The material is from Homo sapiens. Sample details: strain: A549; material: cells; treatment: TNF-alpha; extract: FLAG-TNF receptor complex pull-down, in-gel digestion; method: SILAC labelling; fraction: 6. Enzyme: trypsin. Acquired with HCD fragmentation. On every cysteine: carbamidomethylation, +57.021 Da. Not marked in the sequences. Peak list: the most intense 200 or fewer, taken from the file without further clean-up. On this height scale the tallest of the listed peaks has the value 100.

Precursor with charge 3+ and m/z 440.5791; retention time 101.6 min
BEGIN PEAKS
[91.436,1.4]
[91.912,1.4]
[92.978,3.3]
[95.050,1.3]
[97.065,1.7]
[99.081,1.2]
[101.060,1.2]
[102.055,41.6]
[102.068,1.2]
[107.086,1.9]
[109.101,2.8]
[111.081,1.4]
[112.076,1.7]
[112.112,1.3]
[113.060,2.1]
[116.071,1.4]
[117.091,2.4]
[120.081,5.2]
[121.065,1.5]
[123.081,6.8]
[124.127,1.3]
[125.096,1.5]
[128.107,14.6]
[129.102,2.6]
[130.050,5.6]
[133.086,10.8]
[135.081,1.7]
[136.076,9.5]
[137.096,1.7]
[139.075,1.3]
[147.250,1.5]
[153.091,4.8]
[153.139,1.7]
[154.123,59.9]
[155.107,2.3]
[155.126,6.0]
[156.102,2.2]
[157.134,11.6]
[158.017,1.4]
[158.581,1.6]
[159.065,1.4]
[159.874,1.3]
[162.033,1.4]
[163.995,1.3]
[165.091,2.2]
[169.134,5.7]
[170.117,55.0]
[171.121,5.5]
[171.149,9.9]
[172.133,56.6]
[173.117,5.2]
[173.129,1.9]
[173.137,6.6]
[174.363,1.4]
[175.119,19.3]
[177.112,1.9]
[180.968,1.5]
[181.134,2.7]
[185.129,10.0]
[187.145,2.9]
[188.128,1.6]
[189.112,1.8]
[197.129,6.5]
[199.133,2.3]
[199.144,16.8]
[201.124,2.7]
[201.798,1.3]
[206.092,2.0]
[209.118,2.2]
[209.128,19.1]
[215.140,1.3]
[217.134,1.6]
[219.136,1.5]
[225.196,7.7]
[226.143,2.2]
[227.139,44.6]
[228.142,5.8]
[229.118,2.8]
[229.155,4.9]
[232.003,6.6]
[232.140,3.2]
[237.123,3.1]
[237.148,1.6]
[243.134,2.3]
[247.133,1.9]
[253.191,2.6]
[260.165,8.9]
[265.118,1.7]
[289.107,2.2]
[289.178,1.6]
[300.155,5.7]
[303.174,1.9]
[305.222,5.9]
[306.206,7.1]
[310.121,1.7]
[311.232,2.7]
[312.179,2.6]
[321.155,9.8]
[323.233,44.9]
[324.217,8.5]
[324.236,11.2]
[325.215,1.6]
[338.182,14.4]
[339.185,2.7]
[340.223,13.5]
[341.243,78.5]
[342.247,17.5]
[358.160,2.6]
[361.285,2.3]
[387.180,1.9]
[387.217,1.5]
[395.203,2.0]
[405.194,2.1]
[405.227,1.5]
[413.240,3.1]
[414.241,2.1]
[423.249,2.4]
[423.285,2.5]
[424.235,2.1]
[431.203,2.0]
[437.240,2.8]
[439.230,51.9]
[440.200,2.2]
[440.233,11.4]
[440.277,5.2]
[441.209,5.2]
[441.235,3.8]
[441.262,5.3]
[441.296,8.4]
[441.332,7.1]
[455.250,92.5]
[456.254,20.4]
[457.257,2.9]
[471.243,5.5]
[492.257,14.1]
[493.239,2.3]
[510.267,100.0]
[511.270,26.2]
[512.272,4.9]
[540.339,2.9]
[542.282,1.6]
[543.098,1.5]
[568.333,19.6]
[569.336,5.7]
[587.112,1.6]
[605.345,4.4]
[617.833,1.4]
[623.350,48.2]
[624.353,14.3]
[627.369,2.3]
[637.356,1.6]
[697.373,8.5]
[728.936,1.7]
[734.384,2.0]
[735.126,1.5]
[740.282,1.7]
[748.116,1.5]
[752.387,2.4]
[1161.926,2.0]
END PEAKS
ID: (ac)-LALDIEIATYR - about even; alternatively (ac)-LALDLEIATYR - about even
The sequence fits with Ile and with Leu.
Precursor neutral mass: 1318.715 Da
Fragment matches (first sequence):
102.055,imm. E
128.107,a1
136.076,imm. Y
156.102,b1
157.134,internal AL-CO
175.119,y1
185.129,internal AL
199.144,a2
201.124,internal LD-CO
209.128,b2-H2O
215.140,internal IE-CO
227.139,b2
228.142,b2 isotope
229.118,internal LD
237.123,internal TY-CO
243.134,internal IE
265.118,internal TY
300.155,internal ALD
303.174,y5-H2O++
312.179,y5++
321.155,y2-NH3
338.182,y2
339.185,y2 isotope
340.223,b3
358.160,internal DIE
413.240,internal ALDI
424.235,y7-H2O++
437.240,b4-H2O
455.250,b4
456.254,b4 isotope
457.257,b4 2nd isotope
471.243,internal LDIE
492.257,y4-H2O
493.239,y4-NH3
510.267,y4
511.270,y4 isotope
512.272,y4 2nd isotope
540.339,a5
568.333,b5
569.336,b5 isotope
605.345,y5-H2O
623.350,y5
624.353,y5 isotope
697.373,b6
734.384,y6-H2O
752.387,y6